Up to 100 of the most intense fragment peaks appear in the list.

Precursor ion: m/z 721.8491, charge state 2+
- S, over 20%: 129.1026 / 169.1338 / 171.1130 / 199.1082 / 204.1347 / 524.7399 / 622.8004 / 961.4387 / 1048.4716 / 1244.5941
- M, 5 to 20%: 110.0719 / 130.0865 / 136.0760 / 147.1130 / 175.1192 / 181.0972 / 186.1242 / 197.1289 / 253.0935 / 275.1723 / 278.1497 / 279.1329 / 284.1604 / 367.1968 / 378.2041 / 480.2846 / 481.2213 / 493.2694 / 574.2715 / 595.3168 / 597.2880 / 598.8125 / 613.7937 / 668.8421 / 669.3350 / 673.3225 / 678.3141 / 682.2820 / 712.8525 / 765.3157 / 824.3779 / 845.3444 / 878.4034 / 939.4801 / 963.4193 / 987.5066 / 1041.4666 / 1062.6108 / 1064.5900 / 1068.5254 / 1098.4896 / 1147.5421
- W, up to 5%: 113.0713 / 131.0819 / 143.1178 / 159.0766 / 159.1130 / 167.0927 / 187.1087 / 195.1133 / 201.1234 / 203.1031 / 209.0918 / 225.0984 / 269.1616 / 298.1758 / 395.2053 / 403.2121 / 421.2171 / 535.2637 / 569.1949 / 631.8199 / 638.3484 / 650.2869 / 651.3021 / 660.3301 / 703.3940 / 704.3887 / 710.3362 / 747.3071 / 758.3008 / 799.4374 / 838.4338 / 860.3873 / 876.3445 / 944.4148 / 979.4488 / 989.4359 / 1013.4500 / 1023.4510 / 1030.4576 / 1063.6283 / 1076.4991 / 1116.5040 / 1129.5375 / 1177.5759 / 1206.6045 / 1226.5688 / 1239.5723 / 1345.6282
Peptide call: PTPVSHNDDLYGK (99%)
Theoretical neutral mass: 1441.6838 Da
Source protein: Large ribosomal subunit protein uL1A (RPL1A, P0CX43)
Residues: 135-147
Species: Saccharomyces cerevisiae
Observed mass: 1441.684 Da
Peak labels: 147.1130 y1 +K | 204.1347 y2 +G | 367.1968 y3 +Y | 480.2846 y4 +L | 595.3168 y5 +D | 710.3362 y6 +D | 824.3779 y7 +N | 961.4387 y8 +H | 481.2213 y8(2+) | 1048.4716 y9 +S | 524.7399 y9(2+) | 1147.5421 y10 +V | 574.2715 y10(2+) | 1244.5941 y11 +P | 622.8004 y11(2+) | 1345.6282 y12 +T | 673.3225 y12(2+) | 199.1082 b2 +PT | 963.4193 b9 | 1076.4991 b10 +L | 1239.5723 b11 +Y | 129.1026 y1-18 | 130.0865 y1-17 | 186.1242 y2-18 | 187.1087 y2-17 | 944.4148 y8-17 | 1030.4576 y9-18 | 1129.5375 y10-18 | 1226.5688 y11-18 | 613.7937 y11-18(2+) | 181.0972 b2-18 | 278.1497 b3-18 | 171.1130 a2 | 712.8525 p-18(2+) | 169.1338 internal-PV-28 | 197.1289 internal-PV | 225.0984 internal-SH | 284.1604 internal-PVS | 298.1758 internal-TPV | 421.2171 internal-PVSH | 535.2637 internal-PVSHN | 650.2869 internal-PVSHND | 110.0719 imm. H | 136.0760 imm. Y

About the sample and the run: Taxon: Saccharomyces cerevisiae. The protein sample was treated with trypsin for digestion. Instrument = Q Exactive HF; fragmentation = HCD.